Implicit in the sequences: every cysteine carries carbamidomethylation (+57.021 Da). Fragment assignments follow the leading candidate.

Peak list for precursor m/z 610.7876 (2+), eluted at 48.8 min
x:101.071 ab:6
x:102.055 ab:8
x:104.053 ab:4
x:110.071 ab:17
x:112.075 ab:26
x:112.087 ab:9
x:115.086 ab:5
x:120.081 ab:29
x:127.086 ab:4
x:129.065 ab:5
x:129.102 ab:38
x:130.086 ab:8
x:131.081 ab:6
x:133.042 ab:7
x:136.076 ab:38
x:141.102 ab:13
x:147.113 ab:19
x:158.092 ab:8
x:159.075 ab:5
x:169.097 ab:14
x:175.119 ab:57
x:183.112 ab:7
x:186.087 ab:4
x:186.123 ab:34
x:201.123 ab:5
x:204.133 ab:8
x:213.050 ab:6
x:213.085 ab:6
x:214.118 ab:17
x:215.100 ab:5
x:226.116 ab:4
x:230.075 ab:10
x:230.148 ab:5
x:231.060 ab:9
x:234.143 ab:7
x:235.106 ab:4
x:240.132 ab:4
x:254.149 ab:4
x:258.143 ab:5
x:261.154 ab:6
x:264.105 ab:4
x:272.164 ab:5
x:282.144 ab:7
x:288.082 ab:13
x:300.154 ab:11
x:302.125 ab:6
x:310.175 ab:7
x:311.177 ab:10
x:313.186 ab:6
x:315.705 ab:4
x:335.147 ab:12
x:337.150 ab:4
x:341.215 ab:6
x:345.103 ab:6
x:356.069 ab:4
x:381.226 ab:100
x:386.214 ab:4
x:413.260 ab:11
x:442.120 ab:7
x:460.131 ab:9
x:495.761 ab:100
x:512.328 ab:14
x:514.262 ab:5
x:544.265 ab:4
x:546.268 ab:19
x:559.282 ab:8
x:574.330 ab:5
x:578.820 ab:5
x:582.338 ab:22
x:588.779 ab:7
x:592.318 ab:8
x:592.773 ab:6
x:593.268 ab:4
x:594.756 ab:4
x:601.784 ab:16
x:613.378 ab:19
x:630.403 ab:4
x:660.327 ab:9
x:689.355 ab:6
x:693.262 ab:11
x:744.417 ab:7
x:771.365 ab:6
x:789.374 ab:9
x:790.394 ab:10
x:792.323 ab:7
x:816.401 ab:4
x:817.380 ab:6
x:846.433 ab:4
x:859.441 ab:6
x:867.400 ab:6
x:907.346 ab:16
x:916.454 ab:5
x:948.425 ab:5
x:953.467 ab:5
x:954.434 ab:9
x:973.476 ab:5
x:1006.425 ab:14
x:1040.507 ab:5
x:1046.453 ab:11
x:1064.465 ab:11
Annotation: {"y1": 175.119, "y5": 630.403, "y5^2+": 315.705, "y6^2+": 381.226, "y9^2+": 495.761, "b2": 231.060, "b3": 288.082, "b4": 345.103, "b5": 460.131, "b10": 1046.453, "y1-NH3": 158.092, "y3-NH3": 413.260, "y4-NH3": 512.328, "y5-NH3": 613.378, "y6-NH3": 744.417, "y7-NH3": 859.441, "y10-H2O^2+": 544.265, "b2-H2O": 213.050, "b5-H2O": 442.120, "prec-H2O^2+": 601.784, "internal-DGG": 230.075, "imm(M)": 104.053, "imm(R-NH3)": 112.087}
Putative peptide: [+27.9949]-SDGGDMTVVRR (prob. 90%)
Molecular formula: C47H81N17O19S
Precursor error: -0.7 ppm
Share of listed intensity explained: 38%
Protein: Low-density lipoprotein receptor-related protein 2 (Lrp2, A2ARV4)
Organism: Mus musculus
Precursor neutral mass: 1219.561 Da

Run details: The sample was obtained from Mus musculus. Experimental condition: genotype: wild type; material: kidney; extract: integral membrane fraction (carbonate-extracted); time: adult. Proteins were cut into peptides with trypsin.